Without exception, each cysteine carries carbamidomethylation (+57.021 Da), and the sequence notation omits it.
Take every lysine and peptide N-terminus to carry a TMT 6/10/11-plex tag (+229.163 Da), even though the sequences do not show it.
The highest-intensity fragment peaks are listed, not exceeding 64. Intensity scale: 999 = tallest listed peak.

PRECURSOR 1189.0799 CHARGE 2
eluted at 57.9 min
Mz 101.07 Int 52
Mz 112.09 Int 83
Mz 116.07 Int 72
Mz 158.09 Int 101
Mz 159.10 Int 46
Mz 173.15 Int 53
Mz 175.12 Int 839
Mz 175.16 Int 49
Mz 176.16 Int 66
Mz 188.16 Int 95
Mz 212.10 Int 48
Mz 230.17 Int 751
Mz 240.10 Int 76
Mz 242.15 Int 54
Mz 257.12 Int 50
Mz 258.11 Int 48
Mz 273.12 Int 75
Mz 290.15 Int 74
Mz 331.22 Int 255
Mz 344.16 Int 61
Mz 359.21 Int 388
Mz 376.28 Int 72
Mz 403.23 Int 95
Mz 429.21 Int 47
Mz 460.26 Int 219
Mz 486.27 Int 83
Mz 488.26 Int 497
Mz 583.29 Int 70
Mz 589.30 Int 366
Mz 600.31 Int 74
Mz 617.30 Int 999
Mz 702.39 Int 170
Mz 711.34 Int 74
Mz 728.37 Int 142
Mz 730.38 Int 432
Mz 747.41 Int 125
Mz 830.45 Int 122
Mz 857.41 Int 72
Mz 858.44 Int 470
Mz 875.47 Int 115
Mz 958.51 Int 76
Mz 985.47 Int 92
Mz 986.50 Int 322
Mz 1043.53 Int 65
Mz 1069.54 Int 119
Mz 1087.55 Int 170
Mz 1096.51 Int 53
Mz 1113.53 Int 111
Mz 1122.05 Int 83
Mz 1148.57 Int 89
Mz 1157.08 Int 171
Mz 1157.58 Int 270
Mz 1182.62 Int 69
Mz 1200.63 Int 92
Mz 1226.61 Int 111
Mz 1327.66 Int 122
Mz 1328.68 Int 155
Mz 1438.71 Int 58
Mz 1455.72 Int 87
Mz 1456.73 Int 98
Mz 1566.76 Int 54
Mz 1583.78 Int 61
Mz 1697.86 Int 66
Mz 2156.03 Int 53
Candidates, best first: {"EEELQQTLQQEQNM[+15.9949]LDR": "firm"}
Intensity explained: 85%; Bond coverage: 12 of 16; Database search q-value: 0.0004; Protein: Plectin (Plec, Q9QXS1); Protein positions: 2207-2223; Protein's organism: Mus musculus; Residues whose order the peaks leave open: Q10-M14
Ions assigned: {"101.07": "imm Q", "112.09": "imm R-NH3", "158.09": "y1-NH3", "175.12": "y1", "230.17": "cleaved tag", "240.10": "int(QE-H2O)", "242.15": "int(LQ)", "257.12": "int(QQ)", "258.11": "int(QE)", "273.12": "y2-NH3", "290.15": "y2", "331.22": "a1", "359.21": "b1", "403.23": "y3", "460.26": "a2", "486.27": "y4-CH4SO", "488.26": "b2", "589.30": "a3", "600.31": "y5-CH4SO", "617.30": "b3", "702.39": "a4", "728.37": "y6-CH4SO", "730.38": "b4", "830.45": "a5", "857.41": "y7-CH4SO", "858.44": "b5", "958.51": "a6", "985.47": "y8-CH4SO", "986.50": "b6", "1069.54": "b7-H2O", "1087.55": "b7", "1113.53": "y9-CH4SO", "1157.08": "prec-CH4SO(2+)", "1157.58": "prec-CH4SO(2+) M+1", "1182.62": "b8-H2O", "1200.63": "b8", "1226.61": "y10-CH4SO", "1327.66": "y11-CH4SO", "1328.68": "b9", "1455.72": "y12-CH4SO", "1456.73": "y12-CH4SO M+1", "1583.78": "y13-CH4SO"}

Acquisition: Origin (species): Mus musculus. Conditions of this sample: material: skeletal muscle. Digestion of the proteins employed trypsin. The instrument was Q Exactive HF.